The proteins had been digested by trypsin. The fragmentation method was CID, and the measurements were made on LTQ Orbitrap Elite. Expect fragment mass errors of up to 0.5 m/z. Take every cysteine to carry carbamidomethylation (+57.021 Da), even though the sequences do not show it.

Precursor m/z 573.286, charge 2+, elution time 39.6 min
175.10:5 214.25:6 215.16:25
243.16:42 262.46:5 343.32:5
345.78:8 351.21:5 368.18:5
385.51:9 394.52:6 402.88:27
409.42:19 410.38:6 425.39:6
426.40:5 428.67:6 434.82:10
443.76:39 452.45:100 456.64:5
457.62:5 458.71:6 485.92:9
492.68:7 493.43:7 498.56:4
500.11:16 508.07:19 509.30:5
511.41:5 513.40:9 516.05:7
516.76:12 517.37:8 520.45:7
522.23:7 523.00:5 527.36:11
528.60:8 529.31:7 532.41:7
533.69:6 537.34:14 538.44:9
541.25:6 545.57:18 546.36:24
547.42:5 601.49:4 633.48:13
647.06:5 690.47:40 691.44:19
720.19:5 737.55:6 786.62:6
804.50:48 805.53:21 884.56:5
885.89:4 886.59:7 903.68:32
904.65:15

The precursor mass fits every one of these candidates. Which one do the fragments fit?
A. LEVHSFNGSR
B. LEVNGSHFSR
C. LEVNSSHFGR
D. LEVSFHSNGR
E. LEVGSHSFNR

B fits best.

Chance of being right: 0.99
Explained peaks: y1 = 175.10, a2 = 215.16, b2 = 243.16, y6^2 = 345.78, y7^2 = 402.88, y3 = 409.42, y3 M+1 = 410.38, y8^2 = 452.45, y9-H2O^2 = 508.07, b5 = 513.40, y4-NH3 = 529.31, y4 = 546.36, y4 M+1 = 547.42, y5 = 633.48, y6 = 690.47, y6 M+1 = 691.44, b7 = 737.55, y7 = 804.50, y7 M+1 = 805.53, b8 = 884.56, y8-NH3 = 886.59, y8 = 903.68, y8 M+1 = 904.65